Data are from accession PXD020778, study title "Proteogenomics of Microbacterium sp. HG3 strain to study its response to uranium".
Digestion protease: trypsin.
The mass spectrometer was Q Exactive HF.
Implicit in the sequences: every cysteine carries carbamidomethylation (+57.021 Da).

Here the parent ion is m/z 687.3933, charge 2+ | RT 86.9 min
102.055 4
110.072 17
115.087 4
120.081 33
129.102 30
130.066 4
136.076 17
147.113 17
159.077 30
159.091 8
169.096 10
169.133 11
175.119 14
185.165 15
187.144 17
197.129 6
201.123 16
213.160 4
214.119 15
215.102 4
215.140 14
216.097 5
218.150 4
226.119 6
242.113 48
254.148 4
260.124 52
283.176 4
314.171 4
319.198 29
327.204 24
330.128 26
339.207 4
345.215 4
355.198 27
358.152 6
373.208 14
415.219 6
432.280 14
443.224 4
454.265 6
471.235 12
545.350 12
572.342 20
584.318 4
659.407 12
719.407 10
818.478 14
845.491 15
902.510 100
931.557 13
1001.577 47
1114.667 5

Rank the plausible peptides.
TGTLVGWNLLTAK
Probability: 0.99
Other contenders: none

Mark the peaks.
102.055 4 ?
110.072 17 ?
115.087 4 ?
120.081 33 ?
129.102 30 y1-H2O
130.066 4 ?
136.076 17 ?
147.113 17 y1
159.077 30 b2
159.091 8 imm W
169.096 10 ?
169.133 11 ?
175.119 14 ?
185.165 15 internal LV-CO
187.144 17 internal TL-CO
197.129 6 internal TL-H2O
201.123 16 y2-NH3
213.160 4 internal LV
214.119 15 ?
215.102 4 ?
215.140 14 internal TL
216.097 5 ?
218.150 4 y2
226.119 6 ?
242.113 48 b3-H2O
254.148 4 ?
260.124 52 b3
283.176 4 ?
314.171 4 ?
319.198 29 y3
327.204 24 ?
330.128 26 ?
339.207 4 ?
345.215 4 a4
355.198 27 b4-H2O
358.152 6 internal GWN
373.208 14 b4
415.219 6 ?
432.280 14 y4
443.224 4 ?
454.265 6 b5-H2O
471.235 12 internal GWNL
545.350 12 ?
572.342 20 ?
584.318 4 ?
659.407 12 y6
719.407 10 ?
818.478 14 ?
845.491 15 y7
902.510 100 y8
931.557 13 ?
1001.577 47 y9
1114.667 5 y10
Probable co-eluting peptide: VDDIIVFPQLSK (2+), giving b2 215.102, b3 330.128, y5 572.342, y6 719.407, y7 818.478, y8 931.557